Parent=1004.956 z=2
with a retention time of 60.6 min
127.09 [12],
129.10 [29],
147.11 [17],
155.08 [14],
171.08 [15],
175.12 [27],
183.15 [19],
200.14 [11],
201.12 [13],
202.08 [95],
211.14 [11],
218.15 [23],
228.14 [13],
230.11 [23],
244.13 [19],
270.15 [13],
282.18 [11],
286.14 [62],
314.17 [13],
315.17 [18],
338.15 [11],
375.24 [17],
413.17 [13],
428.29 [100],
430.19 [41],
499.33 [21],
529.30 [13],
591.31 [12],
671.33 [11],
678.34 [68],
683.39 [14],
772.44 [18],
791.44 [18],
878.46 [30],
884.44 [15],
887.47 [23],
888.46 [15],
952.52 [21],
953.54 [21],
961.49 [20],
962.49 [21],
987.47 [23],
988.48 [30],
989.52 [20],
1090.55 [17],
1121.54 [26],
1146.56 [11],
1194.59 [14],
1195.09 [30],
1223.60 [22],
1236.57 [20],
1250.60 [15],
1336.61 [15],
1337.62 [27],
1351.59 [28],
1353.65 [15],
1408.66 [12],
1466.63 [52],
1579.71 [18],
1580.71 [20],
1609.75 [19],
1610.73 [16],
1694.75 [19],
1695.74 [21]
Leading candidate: SNLDLDDDNESISSESLR (confidence 0.99)
Calculated monoisotopic mass: 2007.8869 Da | Share of listed intensity explained: 34% | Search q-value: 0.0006 | Precursor neutral mass: 2007.897 Da | Stretches of unproven order: S1-N2, N9-E10, S11-I12, S14-E15, S16-L17
Marked peaks: 202.08: b2, 678.34: y6, 1466.63: y13, 430.19: b4, 878.46: y8, 1351.59: y12, 175.12: y1, 1121.54: y10, 1236.57: y11, 1580.71: y14 isotope, 1694.75: y15, 1579.71: y14, 315.17: b3, 375.24: y3, 413.17: b4-NH3, 591.31: y5

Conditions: The analysed material came from Sporothrix sp. Digest: trypsin. Instrument = Orbitrap Exploris 480; fragmentation = HCD.